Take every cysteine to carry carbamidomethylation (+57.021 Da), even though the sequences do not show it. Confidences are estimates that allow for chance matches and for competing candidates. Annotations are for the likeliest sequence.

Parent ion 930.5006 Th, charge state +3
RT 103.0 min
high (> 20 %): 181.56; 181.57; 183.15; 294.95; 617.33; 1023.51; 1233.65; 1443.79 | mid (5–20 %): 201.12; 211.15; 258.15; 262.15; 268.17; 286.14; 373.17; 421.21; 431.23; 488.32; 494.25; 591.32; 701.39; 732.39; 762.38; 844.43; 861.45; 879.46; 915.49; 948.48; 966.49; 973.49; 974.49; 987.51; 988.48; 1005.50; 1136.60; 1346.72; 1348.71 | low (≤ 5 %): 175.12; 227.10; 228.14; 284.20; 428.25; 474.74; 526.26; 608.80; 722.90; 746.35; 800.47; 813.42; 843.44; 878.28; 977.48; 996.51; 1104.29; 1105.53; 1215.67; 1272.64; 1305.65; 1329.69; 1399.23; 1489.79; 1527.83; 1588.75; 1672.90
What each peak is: {"y1": 175.12, "y2": 262.15, "y4": 488.32, "y6": 732.39, "y7": 879.46, "y8": 966.49, "y9": 1023.51, "y10": 1136.60, "y11": 1233.65, "y11(2+)": 617.33, "y13": 1443.79, "b2": 258.15, "b3": 421.21, "b4": 591.32, "b6": 762.38, "b7": 861.45, "b7(2+)": 431.23, "b8": 948.48, "b8(2+)": 474.74, "b9": 1005.50, "b7-H2O": 843.44, "b7-NH3": 844.43, "b9-NH3": 988.48, "b9-H2O(2+)": 494.25, "b11-NH3(2+)": 608.80, "internal-IP-CO": 183.15, "internal-IS": 201.12, "internal-IP": 211.15, "internal-K[+42.0106]G": 228.14, "internal-PIG": 268.17, "internal-GID": 286.14, "internal-SGID": 373.17}
Peptide: K[+42.0106]SYK[+42.0106]GNVSGIDIPLPIGSFEDLISR
Estimated confidence: 85%
Modified residues: acetylation on K1 and acetylation on K4
Molecular formula: C126H201N31O40
Share of listed intensity explained: 68%
Bond coverage: 17 of 24
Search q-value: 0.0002
Protein: ATP-dependent RNA helicase ROK1 (ROK1, P45818)
Location: 102-126
Taxon: Saccharomyces cerevisiae
Observed mass: 2788.480 Da

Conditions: The sample is from Saccharomyces cerevisiae. Digestion was done with trypsin. Acquisition details: instrument Orbitrap Eclipse, fragmentation HCD.